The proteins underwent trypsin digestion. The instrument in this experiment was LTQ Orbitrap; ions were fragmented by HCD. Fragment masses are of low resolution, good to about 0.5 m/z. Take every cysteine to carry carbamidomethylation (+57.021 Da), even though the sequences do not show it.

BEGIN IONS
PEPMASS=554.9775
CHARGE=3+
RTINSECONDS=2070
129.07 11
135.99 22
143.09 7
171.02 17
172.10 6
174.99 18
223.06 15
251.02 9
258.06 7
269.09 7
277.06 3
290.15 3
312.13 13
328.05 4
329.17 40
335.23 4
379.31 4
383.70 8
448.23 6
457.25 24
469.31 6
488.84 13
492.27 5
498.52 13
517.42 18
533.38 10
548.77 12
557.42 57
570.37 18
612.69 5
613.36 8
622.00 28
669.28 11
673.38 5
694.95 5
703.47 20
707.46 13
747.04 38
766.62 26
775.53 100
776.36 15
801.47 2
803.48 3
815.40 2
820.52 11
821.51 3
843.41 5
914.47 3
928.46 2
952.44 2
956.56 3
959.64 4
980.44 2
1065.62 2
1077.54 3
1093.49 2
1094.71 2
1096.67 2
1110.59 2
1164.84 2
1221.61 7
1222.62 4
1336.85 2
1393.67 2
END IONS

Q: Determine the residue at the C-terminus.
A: It is arginine (R).

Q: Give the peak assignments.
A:
| m/z | ion |
|---|---|
| 135.99 | Imm-Y |
| 143.09 | a2 |
| 171.02 | b2 |
| 174.99 | y1 |
| 258.06 | b3 |
| 312.13 | y3-NH3 |
| 329.17 | y3 |
| 457.25 | y4 |
| 469.31 | y11³⁺ |
| 488.84 | y8²⁺ |
| 498.52 | y12³⁺ |
| 517.42 | y13³⁺ |
| 557.42 | y9²⁺ |
| 570.37 | y5 |
| 622.00 | y10²⁺ |
| 669.28 | b6-H2O |
| 703.47 | y11²⁺ |
| 707.46 | y6 |
| 747.04 | y12²⁺ |
| 766.62 | y13-H2O²⁺ |
| 775.53 | y13²⁺ |
| 803.48 | y7-NH3 |
| 820.52 | y7 |
| 821.51 | y7+i |
| 843.41 | b7 |
| 956.56 | b8 |
| 959.64 | y8-NH3 |
| 1093.49 | b9 |

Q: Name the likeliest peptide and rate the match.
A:
1) LGSYEHRLHLKPGR | confident, 99%

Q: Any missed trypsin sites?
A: 1, C-terminal to R7.

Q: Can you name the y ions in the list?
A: y1, y3, y4, y5, y6, y7, y8, y9, y10, y11, y12 and y13.

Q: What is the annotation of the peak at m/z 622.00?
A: Ion: y10²⁺. m/z: 622.00. Corresponds to the last 10 residues (EHRLHLKPGR), charge 2+.